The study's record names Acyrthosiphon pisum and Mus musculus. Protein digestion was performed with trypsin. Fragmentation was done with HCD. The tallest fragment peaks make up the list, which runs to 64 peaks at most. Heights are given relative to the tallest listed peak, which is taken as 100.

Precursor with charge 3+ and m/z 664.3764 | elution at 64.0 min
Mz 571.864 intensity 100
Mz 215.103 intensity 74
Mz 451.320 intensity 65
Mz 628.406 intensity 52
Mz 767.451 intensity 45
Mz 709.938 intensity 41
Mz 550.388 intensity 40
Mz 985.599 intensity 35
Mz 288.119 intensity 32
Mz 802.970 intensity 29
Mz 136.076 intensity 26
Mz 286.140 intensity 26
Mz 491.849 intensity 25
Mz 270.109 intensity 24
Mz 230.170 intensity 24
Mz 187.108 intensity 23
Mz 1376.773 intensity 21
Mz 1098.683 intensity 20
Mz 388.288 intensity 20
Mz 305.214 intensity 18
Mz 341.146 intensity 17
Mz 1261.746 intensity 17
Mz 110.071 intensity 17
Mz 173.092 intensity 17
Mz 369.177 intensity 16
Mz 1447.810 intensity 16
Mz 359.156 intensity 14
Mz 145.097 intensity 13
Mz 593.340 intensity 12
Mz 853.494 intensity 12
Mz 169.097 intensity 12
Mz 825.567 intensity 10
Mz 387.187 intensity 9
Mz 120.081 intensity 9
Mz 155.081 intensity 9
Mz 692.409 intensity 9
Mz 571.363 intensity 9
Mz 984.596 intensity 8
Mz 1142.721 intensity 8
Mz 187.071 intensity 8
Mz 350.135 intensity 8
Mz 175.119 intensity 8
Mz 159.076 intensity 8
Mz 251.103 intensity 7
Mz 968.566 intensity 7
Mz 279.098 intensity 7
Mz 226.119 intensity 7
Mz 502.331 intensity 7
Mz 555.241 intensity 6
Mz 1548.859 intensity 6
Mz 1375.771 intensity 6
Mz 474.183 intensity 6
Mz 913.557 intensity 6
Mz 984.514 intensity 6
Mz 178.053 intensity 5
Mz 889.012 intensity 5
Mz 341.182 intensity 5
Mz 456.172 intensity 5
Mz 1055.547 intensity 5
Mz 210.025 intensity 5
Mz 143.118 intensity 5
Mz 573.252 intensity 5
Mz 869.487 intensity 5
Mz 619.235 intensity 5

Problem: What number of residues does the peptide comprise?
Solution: Peptide length = 12 residues.

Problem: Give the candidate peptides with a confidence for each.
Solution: VDATADYIC(+57.02)K(+304.21)VK(+304.21)
Estimated probability: 0.99

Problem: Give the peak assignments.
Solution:
ion	m/z
y4^2+	571.864
b2	215.103
y1	451.320
y5^2+	628.406
y7^2+	767.451
y6^2+	709.938
y2	550.388
internal-DAT	288.119
y8^2+	802.970
immonium Y	136.076
b3	286.140
y3^2+	491.849
internal-DAT-H2O	270.109
a2	187.108
cleaved tag	305.214
internal-AT	173.092
b4-H2O	369.177
internal-DATA	359.156
internal-AT-CO	145.097
internal-C(+57.02)K(+304.21)	593.340
y9^2+	853.494
b4	387.187
internal-AT-H2O	155.081
internal-C(+57.02)K(+304.21)V	692.409
y4	1142.721
internal-DA	187.071
internal-ADY	350.135
internal-DA-CO	159.076
internal-DY-CO	251.103
internal-DY	279.098
b6-H2O	555.241
y10^2+	889.012
b6	573.252
internal-YIC(+57.02)K(+304.21)	869.487

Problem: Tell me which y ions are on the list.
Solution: y1, y2, y3, y4, y5, y6, y7, y8, y9 and y10.

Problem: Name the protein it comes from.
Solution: ATP-citrate synthase (Acly, Q91V92, Mus musculus), residues 221 to 232.

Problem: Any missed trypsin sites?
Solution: Missed cleavages: 1; C-terminal to K10.

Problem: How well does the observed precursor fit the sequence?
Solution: The error is +1.0 ppm relative to the theoretical m/z of 664.3758.